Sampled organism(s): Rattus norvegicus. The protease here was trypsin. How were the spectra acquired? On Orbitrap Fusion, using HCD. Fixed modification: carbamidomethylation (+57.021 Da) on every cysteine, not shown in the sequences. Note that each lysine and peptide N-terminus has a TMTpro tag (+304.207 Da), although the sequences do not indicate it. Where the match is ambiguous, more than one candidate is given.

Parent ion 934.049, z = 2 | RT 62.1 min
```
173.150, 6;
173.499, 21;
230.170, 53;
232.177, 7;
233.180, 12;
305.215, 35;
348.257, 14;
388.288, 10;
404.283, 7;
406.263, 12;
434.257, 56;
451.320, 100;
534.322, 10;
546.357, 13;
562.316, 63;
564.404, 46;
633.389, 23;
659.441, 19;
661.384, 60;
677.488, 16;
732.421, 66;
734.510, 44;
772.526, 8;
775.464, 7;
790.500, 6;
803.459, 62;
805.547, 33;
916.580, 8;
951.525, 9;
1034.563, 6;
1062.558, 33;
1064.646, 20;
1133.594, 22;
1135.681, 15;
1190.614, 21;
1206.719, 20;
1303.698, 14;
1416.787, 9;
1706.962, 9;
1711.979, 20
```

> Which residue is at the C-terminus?
Lysine [K].

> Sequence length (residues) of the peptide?
12 residues long.

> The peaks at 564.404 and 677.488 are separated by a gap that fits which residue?
Subtraction gives 113.084, which matches the residue mass of leucine or isoleucine (L/I) (113.084).

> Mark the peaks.
451.32 y1+ +K; 564.40 y2+ +L; 677.49 y3+ +L; 734.51 y4+ +G; 805.55 y5+ +A; 1064.65 y7+ +MQ; 1135.68 y8+ +A; 1206.72 y9+ +A; 434.26 b1+ +E; 562.32 b2+ +Q; 661.38 b3+ +V; 732.42 b4+ +A; 803.46 b5+ +A; 1062.56 b7+ +MQ; 1133.59 b8+ +A; 1190.61 b9+ +G; 1303.70 b10+ +L; 1416.79 b11+ +L; 916.58 y6-NH3+; 406.26 a1+; 534.32 a2+; 633.39 a3+; 775.46 a5+; 1034.56 a7+; 305.22 cleaved tag

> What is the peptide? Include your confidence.
EQVAAMQAGLLK
How sure: 99%

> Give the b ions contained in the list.
b1, b2, b3, b4, b5, b7, b8, b9, b10 and b11.

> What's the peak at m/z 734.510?
Ion y4+ is the peak at m/z 734.510: the last 4 residues (GLLK), charge 1+.